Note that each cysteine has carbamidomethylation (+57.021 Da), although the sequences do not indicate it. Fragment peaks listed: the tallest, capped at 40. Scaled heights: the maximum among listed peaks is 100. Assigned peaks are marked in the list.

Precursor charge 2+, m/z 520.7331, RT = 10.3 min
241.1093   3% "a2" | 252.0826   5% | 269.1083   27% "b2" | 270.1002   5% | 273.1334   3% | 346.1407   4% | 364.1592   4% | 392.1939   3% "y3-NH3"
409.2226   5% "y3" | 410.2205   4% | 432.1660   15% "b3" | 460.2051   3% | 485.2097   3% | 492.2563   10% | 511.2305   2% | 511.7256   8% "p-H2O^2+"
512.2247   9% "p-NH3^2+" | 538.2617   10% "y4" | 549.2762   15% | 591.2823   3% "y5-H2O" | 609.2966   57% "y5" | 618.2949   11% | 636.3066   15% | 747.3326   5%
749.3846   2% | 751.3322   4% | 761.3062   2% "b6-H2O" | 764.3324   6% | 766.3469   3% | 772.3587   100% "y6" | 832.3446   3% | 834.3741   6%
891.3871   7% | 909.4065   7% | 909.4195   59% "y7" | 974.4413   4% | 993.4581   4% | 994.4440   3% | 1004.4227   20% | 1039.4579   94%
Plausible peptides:
1) MHYAEFSR	0.99
Precursor error: -2.8 ppm | Intensity explained: 54% | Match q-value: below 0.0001 | Precursor neutral mass: 1039.452 Da | Residues the ladder does not order: F6-R8

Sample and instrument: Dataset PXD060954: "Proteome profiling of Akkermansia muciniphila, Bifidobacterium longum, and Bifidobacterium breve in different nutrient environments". Source organism: Akkermansia muciniphila ATCC BAA-835. Recorded for this sample: strain: ATCC BAA-835; treatment: monoculture; medium: BHI base medium; material: cell pellet; time: 24 h. The protease used was trypsin. Acquisition instrument: timsTOF Pro.